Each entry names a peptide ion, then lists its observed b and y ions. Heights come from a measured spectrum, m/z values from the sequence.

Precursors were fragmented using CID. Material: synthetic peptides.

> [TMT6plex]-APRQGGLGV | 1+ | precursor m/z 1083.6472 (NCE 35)
966.568; 440 <b8>
909.547; 310 <b7>
796.463; 100 <b6>
783.447; 1000 <y8>
739.441; 100 <b5>
686.394; 30 <y7>
682.420; 130 <b4>
554.361; 360 <b3>
530.293; 40 <y6>
398.260; 20 <b2>
301.207; 20 <b1>

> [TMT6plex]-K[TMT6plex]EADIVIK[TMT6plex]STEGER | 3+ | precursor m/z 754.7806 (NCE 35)
1546.864; 10 <y12>
1360.800; 60 <y10>
1247.716; 30 <y9>
1227.771; 30 <b7>
1148.647; 40 <y8>
1114.687; 40 <b6>
1044.611; 570 <b13^2>
1035.563; 120 <y7>
1015.619; 30 <b5>
980.090; 60 <b12^2>
951.579; 220 <b11^2>
902.535; 460 <b4>
887.058; 40 <b10^2>
838.457; 60 <y13^2>
836.534; 30 <b9^2>
793.018; 140 <b8^2>
787.508; 30 <b3>
773.936; 130 <y12^2>
738.417; 90 <y11^2>
716.471; 170 <b2>
680.904; 1000 <y10^2>
678.305; 80 <y6>
624.361; 90 <y9^2>
614.389; 20 <b7^2>
591.273; 30 <y5>
587.428; 40 <b1>
574.827; 50 <y8^2>
557.847; 130 <b6^2>
518.285; 130 <y7^2>
508.313; 90 <b5^2>
451.771; 320 <b4^2>
361.183; 130 <y3>
358.739; 40 <b2^2>

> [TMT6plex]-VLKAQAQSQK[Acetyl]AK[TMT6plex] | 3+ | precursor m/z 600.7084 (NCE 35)
1183.700; 20 <b9>
1055.641; 60 <b8>
1031.605; 30 <y7>
968.609; 170 <b7>
960.568; 60 <y6>
840.550; 120 <b6>
832.509; 270 <y5>
769.513; 180 <b5>
745.477; 220 <y4>
712.925; 390 <b11^2>
679.901; 30 <y10^2>
677.406; 930 <b10^2>
641.455; 100 <b4>
617.418; 570 <y3>
615.854; 50 <y9^2>
592.353; 350 <b9^2>
580.335; 340 <y8^2>
570.418; 200 <b3>
528.324; 180 <b8^2>
516.306; 160 <y7^2>
484.808; 150 <b7^2>
480.787; 90 <y6^2>
447.313; 1000 <y2>
442.323; 20 <b2>
420.779; 100 <b6^2>
416.758; 220 <y5^2>
385.260; 70 <b5^2>
376.276; 970 <y1>
373.242; 60 <y4^2>
329.239; 10 <b1>
321.231; 10 <b4^2>
309.213; 90 <y3^2>
285.712; 20 <b3^2>

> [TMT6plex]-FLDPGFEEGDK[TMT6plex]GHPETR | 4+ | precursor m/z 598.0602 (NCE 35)
1336.626; 30 <b10>
1164.578; 10 <b8>
1035.535; 50 <b7>
950.455; 20 <y15^2>
944.486; 40 <b13^2>
906.492; 140 <b6>
892.942; 30 <y14^2>
875.956; 140 <b12^2>
847.445; 80 <b11^2>
844.416; 220 <y13^2>
815.905; 280 <y12^2>
759.424; 610 <b5>
742.371; 640 <y11^2>
739.041; 90 <b16^3>
705.358; 340 <b15^3>
702.402; 50 <b4>
696.342; 130 <y6>
677.849; 720 <y10^2>
671.667; 80 <y16^3>
662.344; 50 <b14^3>
639.321; 90 <y5>
633.973; 60 <y15^3>
629.993; 380 <b13^3>
613.328; 450 <y9^2>
605.350; 1000 <b3>
584.817; 180 <y8^2>
563.279; 150 <y13^3>
544.272; 310 <y12^3>
527.304; 330 <y7^2>
502.262; 590 <y4>
495.249; 140 <y11^3>
490.323; 180 <b2>
452.235; 130 <y10^3>
409.221; 100 <y9^3>
405.209; 20 <y3>
390.214; 10 <y8^3>
377.239; 100 <b1>
348.675; 50 <y6^2>
320.164; 20 <y5^2>
276.167; 280 <y2>
251.635; 40 <y4^2>
175.119; 30 <y1>

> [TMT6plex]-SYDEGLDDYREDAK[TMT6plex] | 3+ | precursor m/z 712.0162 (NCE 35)
1125.574; 170 <y7>
1124.495; 410 <b8>
1010.547; 40 <y6>
1009.468; 100 <b7>
909.423; 30 <y13^2>
894.441; 30 <b6>
879.886; 30 <b13^2>
844.368; 200 <b12^2>
827.892; 10 <y12^2>
786.854; 20 <b11^2>
781.357; 30 <b5>
770.378; 220 <y11^2>
724.335; 50 <b4>
722.333; 10 <b10^2>
705.857; 60 <y10^2>
691.382; 230 <y4>
677.346; 20 <y9^2>
620.804; 40 <y8^2>
595.292; 190 <b3>
563.291; 210 <y7^2>
562.340; 60 <y3>
505.777; 1000 <y6^2>
480.266; 20 <b2>
447.313; 190 <y2>
424.245; 20 <y5^2>
376.276; 60 <y1>
317.202; 10 <b1>

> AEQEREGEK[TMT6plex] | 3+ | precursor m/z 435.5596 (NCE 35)
617.317; 20 <y8^2>
562.340; 30 <y3>
552.796; 1000 <y7^2>
505.318; 20 <y2>
488.767; 220 <y6^2>
465.202; 60 <b8^2>
458.188; 10 <b4>
424.245; 130 <y5^2>
400.680; 30 <b7^2>
376.276; 90 <y1>
372.170; 20 <b6^2>
329.146; 20 <b3>
201.087; 120 <b2>

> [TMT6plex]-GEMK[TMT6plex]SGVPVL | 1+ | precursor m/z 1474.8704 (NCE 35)
1343.776; 340 <b9>
1244.707; 30 <b8>
1188.686; 20 <y9>
1147.655; 1000 <b7>
1059.643; 70 <y8>
1048.586; 310 <b6>
991.565; 80 <b5>
928.603; 30 <y7>
904.533; 110 <b4>